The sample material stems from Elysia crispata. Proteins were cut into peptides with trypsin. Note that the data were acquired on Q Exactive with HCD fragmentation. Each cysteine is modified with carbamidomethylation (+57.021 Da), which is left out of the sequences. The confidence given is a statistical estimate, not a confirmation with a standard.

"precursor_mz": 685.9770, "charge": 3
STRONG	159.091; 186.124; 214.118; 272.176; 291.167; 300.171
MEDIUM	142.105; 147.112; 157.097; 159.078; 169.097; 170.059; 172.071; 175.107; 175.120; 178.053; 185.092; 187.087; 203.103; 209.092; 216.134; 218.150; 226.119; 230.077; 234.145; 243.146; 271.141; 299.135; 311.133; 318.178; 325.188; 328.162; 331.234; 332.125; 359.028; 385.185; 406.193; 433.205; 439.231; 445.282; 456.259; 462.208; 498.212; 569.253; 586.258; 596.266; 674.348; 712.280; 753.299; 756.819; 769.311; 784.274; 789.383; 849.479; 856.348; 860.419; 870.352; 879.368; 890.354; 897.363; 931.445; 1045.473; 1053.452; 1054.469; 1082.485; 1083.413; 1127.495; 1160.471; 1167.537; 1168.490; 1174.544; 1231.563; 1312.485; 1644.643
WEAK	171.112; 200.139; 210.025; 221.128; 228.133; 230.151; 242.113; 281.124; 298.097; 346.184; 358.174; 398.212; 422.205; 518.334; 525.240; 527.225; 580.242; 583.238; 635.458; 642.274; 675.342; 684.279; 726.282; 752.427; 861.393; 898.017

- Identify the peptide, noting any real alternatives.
  IWIDCHGENAADNDNIAK
Posterior probability: 99%
Alternatives: none

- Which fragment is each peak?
  y1	147.112
imm(W)	159.091
y2-H2O	200.139
y2	218.150
a2	272.176
b2	300.171
y3	331.234
y4	445.282
y16+++	586.258
y6	674.348
y7	789.383
y8	860.419
y16-NH3++	870.352
y9	931.445
y10	1045.473
y11	1174.544
y12	1231.563